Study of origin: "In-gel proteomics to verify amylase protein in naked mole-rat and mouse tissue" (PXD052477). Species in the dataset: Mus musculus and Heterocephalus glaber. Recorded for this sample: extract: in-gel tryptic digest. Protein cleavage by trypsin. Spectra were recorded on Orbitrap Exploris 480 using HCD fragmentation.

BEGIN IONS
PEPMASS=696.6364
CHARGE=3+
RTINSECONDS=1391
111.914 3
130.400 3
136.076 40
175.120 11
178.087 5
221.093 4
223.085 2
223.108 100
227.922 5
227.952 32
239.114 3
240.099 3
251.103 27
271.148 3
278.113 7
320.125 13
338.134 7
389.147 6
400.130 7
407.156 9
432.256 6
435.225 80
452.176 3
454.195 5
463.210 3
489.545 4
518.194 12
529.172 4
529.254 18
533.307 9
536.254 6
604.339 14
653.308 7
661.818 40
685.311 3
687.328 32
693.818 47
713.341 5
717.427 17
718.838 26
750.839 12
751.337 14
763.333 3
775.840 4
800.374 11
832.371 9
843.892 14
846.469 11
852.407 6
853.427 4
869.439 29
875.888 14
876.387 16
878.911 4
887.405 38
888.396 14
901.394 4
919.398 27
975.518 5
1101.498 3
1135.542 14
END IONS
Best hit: SYSSYNPAM(ox)SDPSRPPC(cam)R
Probability: 0.99
Other contenders: none in contention
Modifications: oxidation on M9 and carbamidomethylation on C17 | Theoretical neutral mass: 2086.8837 Da | Mass error: +1.8 ppm | Matched intensity: 72% | Observed mass: 2086.887 Da
Peaks accounted for: 136.076 is imm. Y, 175.120 is y1, 223.108 is a2, 251.103 is b2, 278.113 is int. YN, 320.125 is b3-H2O, 338.134 is b3, 407.156 is b4-H2O, 435.225 is y7++, 452.176 is int. SSYN, 518.194 is int. PAM(ox)SD, 529.254 is y4, 536.254 is y9++, 661.818 is y12-CH4SO++, 685.311 is y12-NH3++, 693.818 is y12++, 718.838 is y13-CH4SO++, 750.839 is y13++, 751.337 is y13++ M+1, 800.374 is y14-CH4SO++, 832.371 is y14++, 843.892 is y15-CH4SO++, 852.407 is y7-NH3, 869.439 is y7, 875.888 is y15++, 876.387 is y15++ M+1, 887.405 is y16-CH4SO++, 919.398 is y16++